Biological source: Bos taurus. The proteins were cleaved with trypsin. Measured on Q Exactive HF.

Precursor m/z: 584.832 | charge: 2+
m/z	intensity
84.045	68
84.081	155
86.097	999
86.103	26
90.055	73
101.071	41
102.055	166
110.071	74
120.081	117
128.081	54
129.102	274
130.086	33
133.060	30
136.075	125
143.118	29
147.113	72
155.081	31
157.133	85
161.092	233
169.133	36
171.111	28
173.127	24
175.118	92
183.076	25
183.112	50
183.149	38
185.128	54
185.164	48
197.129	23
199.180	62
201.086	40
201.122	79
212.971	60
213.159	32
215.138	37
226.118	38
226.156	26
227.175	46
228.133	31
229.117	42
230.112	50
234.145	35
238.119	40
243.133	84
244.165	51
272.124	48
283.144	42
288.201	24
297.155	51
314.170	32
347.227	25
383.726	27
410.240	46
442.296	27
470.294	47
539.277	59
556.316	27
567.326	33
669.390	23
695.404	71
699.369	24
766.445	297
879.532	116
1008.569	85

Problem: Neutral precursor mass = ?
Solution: Computed: 1167.649 Da. Method: (m/z − 1.00728) × 2.

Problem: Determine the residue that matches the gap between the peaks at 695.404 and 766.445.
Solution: The residue matching the gap of 71.041 is alanine (A), residue mass 71.037.

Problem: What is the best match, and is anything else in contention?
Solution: KLDLPGAALEAA - 0.99

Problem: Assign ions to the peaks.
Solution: 90.055 -> y1, 161.092 -> y2, 699.369 -> y8, 470.294 -> b4, 695.404 -> b7, 766.445 -> b8, 383.726 -> b8^2, 879.532 -> b9, 1008.569 -> b10, 272.124 -> y3-H2O, 155.081 -> internal PG, 157.133 -> internal AL-CO, 183.076 -> internal EA-H2O, 185.128 -> internal AL, 201.086 -> internal EA, 201.122 -> internal LD-CO, 215.138 -> internal LE-CO, 226.118 -> internal PGA, 229.117 -> internal LD, 243.133 -> internal LE, 297.155 -> internal PGAA, 314.170 -> internal ALE, 410.240 -> internal PGAAL, 84.045 -> imm(E-H2O), 84.081 -> imm(K-NH3), 86.097 -> imm(L/I), 102.055 -> imm(E)

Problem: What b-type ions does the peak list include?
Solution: b4, b7, b8, b9 and b10.

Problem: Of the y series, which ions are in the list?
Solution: y1, y2 and y8.

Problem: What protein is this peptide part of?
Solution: Beta-ureidopropionase 1 (UPB1, A0A3Q1MFR9), residues 36 to 47.